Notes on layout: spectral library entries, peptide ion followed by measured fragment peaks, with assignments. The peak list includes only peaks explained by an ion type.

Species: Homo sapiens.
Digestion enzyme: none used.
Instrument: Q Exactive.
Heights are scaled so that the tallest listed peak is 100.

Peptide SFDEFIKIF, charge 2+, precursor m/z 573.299
166.09 15 y1
207.11 100 a2
235.11 18 b2
242.19 14 int IK
245.08 16 int DE
263.10 6 int FD
277.12 5 int EF
279.17 6 y2
350.13 13 b3
389.26 3 y3-H2O
392.14 39 int FDE
407.27 21 y3
461.17 5 b4-H2O
479.18 5 b4
502.34 10 y4-H2O
505.23 14 int DEFI
520.35 5 y4
598.25 4 a5
608.23 6 b5-H2O
626.25 8 b5
667.42 5 y5
739.33 4 b6
796.46 4 y6
911.49 13 y7
980.51 6 b8
Confidence: secure

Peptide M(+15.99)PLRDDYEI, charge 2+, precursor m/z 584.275
132.10 22 y1
136.08 67 Y immonium
243.13 22 y2-H2O
680.33 16 b6-CH4SO
744.33 80 b6
843.40 10 b7-CH4SO
879.40 15 a7
889.39 9 b7-H2O
907.40 69 b7
972.44 55 b8-CH4SO
1020.50 24 y8
1036.44 100 b8
Confidence: secure

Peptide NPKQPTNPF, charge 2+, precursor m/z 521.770
226.15 3 int PK
263.14 100 y2
313.15 4 int PTN
323.17 4 b3-NH3
340.20 7 b3
377.18 4 y3
450.25 4 b4-H2O
451.23 9 b4-NH3
468.26 19 b4
575.28 5 y5
648.35 12 b6-H2O
649.33 5 b6-NH3
666.36 13 b6
762.39 5 b7-H2O
763.37 16 b7-NH3
780.40 27 b7
831.44 3 y7
928.48 4 y8
Confidence: secure

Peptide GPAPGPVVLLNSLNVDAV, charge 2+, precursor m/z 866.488
155.08 27 b2
159.08 11 int DA-CO
186.12 27 int NV-CO
187.07 32 int DA
189.12 18 y2
214.12 20 int NV
226.12 41 b3
228.13 14 int LN
315.17 11 int LNS
329.15 19 int NVD
351.20 34 int PGPV
400.18 20 int NVDA
450.27 30 int PGPVV
563.35 18 int PGPVVL
576.31 30 b7
675.38 89 b8
788.46 100 b9
901.55 83 b10
1084.60 59 b12-H2O
1102.63 93 b12
1329.75 59 b14
Confidence: secure

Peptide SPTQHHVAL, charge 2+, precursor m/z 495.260
132.10 10 y1
157.10 22 a2
185.09 13 b2
203.14 16 y2
439.27 9 y4
504.23 7 int TQHH
551.26 8 b5
576.32 13 y5
670.31 12 b6-H2O
688.32 100 b6
700.35 20 int PTQHHV
759.39 50 a7
769.37 10 b7-H2O
787.38 65 b7
805.43 20 y7
902.48 36 y8
Confidence: secure